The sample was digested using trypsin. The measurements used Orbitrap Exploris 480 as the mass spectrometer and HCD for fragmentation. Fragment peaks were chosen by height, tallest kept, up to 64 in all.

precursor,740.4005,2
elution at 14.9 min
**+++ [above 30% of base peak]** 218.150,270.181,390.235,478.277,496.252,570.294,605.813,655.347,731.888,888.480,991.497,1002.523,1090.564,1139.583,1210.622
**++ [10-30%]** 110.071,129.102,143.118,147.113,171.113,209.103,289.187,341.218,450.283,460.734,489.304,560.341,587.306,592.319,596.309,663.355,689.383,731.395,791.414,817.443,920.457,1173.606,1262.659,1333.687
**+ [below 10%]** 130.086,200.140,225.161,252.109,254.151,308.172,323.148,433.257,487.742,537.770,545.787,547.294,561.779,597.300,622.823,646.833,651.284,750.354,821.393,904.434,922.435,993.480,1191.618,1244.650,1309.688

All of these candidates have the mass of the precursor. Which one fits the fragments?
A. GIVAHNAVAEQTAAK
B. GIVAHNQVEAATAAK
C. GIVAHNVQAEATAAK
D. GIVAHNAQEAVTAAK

D.

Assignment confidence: 99%
Explained peaks: 110.071 [H immonium]; 129.102 [y1-18]; 130.086 [y1-17]; 143.118 [a2]; 147.113 [y1]; 171.113 [b2]; 200.140 [y2-18]; 209.103 [internal AH]; 218.150 [y2]; 252.109 [internal HN]; 270.181 [b3]; 289.187 [y3]; 308.172 [internal VAH]; 323.148 [internal AHN]; 341.218 [b4]; 390.235 [y4]; 450.283 [a5]; 460.734 [b9(2+)]; 478.277 [b5]; 487.742 [b10-17(2+)]; 489.304 [y5]; 496.252 [b10(2+)]; 545.787 [b11(2+)]; 560.341 [y6]; 561.779 [y11-17(2+)]; 570.294 [y11(2+)]; 587.306 [b12-18(2+)]; 592.319 [b6]; 596.309 [b12(2+)]; 597.300 [y12-17(2+)]; 605.813 [y12(2+)]; 622.823 [b13-18(2+)]; 646.833 [y13-17(2+)]; 655.347 [y13(2+)]; 663.355 [b7]; 689.383 [y7]; 731.395 [parent-18(2+)]; 731.888 [parent-17(2+)]; 791.414 [b8]; 817.443 [y8]; 888.480 [y9]; 920.457 [b9]; 991.497 [b10]; 1002.523 [y10]; 1090.564 [b11]; 1139.583 [y11]; 1173.606 [b12-18]; 1191.618 [b12]; 1210.622 [y12]; 1244.650 [b13-18]; 1262.659 [b13]; 1309.688 [y13]; 1333.687 [b14]